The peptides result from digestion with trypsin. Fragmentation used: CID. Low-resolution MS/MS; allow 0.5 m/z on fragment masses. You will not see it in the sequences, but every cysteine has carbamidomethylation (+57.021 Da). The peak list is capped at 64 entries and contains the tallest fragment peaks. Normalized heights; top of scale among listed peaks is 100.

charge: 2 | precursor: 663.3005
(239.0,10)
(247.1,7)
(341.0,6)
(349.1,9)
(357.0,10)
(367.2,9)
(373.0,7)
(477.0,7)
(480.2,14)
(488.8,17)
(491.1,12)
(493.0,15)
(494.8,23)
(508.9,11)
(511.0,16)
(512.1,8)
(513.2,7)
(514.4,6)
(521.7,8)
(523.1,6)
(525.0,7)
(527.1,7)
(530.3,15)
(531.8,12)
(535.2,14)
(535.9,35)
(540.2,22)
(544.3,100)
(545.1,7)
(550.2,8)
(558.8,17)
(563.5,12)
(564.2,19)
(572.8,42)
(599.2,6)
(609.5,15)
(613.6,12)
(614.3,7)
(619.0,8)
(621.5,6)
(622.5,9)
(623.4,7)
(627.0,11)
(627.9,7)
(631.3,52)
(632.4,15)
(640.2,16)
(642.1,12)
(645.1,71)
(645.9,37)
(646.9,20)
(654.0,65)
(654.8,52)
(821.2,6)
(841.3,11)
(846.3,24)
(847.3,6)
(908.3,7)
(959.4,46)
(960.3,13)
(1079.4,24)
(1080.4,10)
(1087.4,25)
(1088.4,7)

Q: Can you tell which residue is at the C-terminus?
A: Tyrosine, written Y.

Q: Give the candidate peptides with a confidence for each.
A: VFGNSHGM[Oxidation]LQGY (very likely, 95%)

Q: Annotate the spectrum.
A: [(239.0, "y2"), (367.2, "y3"), (480.2, "y4"), (627.0, "y5"), (821.2, "y7"), (908.3, "y8"), (1079.4, "y10"), (540.2, "y10++"), (247.1, "b2"), (642.1, "b6"), (846.3, "b8"), (959.4, "b9"), (1087.4, "b10"), (544.3, "b10++"), (572.8, "b11++"), (349.1, "y3-H2O"), (654.0, "p-H2O++"), (847.3, "b8 M+1"), (960.3, "b9 M+1"), (1080.4, "y10 M+1"), (1088.4, "b10 M+1")]